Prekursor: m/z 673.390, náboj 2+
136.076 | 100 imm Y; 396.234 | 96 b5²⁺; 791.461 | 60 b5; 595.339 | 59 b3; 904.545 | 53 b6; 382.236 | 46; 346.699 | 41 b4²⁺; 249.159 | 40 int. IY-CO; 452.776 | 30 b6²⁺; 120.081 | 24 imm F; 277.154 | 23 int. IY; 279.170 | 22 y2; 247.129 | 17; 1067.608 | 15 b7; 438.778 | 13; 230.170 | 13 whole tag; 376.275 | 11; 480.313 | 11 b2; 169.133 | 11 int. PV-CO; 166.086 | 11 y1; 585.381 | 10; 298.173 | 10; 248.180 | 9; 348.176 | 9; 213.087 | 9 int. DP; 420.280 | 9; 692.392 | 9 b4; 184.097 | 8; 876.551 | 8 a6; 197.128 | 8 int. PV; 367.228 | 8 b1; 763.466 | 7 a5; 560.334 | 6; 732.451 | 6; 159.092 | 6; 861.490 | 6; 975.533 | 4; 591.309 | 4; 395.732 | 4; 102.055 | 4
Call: [TMT6plex]-HIDPVIYLF (confidence 0.99)
PTMs: a TMT 6/10/11-plex tag on the N-terminus; Monoisotopic mass: 1344.7645 Da; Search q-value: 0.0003; Measured neutral mass: 1344.765 Da; Cleavage: one end was not made by the enzyme; Order taken from the database: none

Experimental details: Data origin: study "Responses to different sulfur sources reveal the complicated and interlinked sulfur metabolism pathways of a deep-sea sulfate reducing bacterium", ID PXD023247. Organism: Oceanidesulfovibrio marinus. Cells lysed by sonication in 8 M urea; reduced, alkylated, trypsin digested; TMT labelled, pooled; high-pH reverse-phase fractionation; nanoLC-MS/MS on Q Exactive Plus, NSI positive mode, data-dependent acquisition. The sample: run type: fraction series; strain: CS1; material: cells. Peptides were generated by digestion with trypsin. MS instrument: Q Exactive Plus | fragmentation: HCD.